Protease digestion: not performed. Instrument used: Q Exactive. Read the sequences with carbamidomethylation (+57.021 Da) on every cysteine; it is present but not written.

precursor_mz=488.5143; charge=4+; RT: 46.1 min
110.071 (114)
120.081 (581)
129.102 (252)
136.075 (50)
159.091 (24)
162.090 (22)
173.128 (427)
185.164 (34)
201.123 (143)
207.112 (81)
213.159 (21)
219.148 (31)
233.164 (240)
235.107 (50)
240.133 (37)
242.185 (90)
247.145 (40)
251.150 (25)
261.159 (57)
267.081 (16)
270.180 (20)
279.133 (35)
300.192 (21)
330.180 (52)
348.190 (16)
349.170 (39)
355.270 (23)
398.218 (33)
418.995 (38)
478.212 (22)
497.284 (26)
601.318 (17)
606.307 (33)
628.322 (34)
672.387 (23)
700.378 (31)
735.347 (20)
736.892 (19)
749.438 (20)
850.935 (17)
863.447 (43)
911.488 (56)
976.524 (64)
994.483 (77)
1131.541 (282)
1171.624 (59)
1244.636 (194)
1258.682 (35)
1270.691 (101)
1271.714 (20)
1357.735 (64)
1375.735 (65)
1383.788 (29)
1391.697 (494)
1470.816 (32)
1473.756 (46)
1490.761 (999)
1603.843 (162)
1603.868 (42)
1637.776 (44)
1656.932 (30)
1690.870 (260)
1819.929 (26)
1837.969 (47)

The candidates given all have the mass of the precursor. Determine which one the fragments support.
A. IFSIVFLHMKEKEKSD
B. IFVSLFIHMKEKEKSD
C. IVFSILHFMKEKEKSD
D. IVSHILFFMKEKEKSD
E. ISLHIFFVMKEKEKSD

IFSIVFLHMKEKEKSD (A).

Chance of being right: 99%
Peaks accounted for:
m/z 1490.761: y12
m/z 120.081: imm F
m/z 1391.697: y11
m/z 173.128: internal SI-28
m/z 1131.541: y9
m/z 1690.870: y14
m/z 233.164: a2
m/z 1244.636: y10
m/z 1603.843: y13
m/z 201.123: internal SI
m/z 110.071: imm H
m/z 207.112: internal FS-28
m/z 994.483: y8
m/z 261.159: b2
m/z 330.180: b3-18
m/z 235.107: internal FS
m/z 863.447: y7
m/z 247.145: internal VF
m/z 349.170: y3
m/z 185.164: internal IV-28
m/z 606.307: y5
m/z 398.218: internal FLH
m/z 219.148: internal VF-28
m/z 1819.929: y15-18
m/z 497.284: internal VFLH
m/z 251.150: internal LH
m/z 478.212: y4
m/z 213.159: internal IV
m/z 300.192: internal SIV
m/z 735.347: y6
m/z 348.190: b3